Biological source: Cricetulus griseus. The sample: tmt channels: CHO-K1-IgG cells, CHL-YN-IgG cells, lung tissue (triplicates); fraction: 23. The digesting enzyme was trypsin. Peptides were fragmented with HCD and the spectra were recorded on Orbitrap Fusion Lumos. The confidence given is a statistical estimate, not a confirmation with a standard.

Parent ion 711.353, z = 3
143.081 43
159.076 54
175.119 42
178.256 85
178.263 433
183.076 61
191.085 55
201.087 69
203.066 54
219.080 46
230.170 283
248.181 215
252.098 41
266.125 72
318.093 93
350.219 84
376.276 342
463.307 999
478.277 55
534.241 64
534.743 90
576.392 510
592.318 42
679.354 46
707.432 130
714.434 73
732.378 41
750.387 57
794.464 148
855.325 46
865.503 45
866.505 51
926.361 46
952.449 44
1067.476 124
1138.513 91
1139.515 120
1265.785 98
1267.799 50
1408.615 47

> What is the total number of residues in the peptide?
Length: 18 residues.

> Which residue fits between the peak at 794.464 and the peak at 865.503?
Gap of 71.039 observed, consistent with residue mass 71.037 for alanine (A).

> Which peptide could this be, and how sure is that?
LVHQNSASDDAEASMISK(tmt)
Estimated probability: 99%

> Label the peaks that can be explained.
internal-SA	159.08
internal-AE-H2O	183.08
internal-SM-CO	191.09
internal-AE	201.09
internal-SD	203.07
internal-SM	219.08
whole tag	230.17
internal-HQ	266.13
internal-SDD	318.09
b3	350.22
y1	376.28
y2	463.31
b4	478.28
b10^2	534.24
y3	576.39
b5	592.32
b6	679.35
y4	707.43
b7-H2O	732.38
b7	750.39
y5	794.46
y6	865.50
b9	952.45
b10	1067.48
b11	1138.51
b11 iso1	1139.52

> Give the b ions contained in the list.
b3, b4, b5, b6, b7, b9, b10 and b11.

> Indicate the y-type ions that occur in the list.
y1, y2, y3, y4, y5 and y6.

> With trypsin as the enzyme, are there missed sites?
No, none.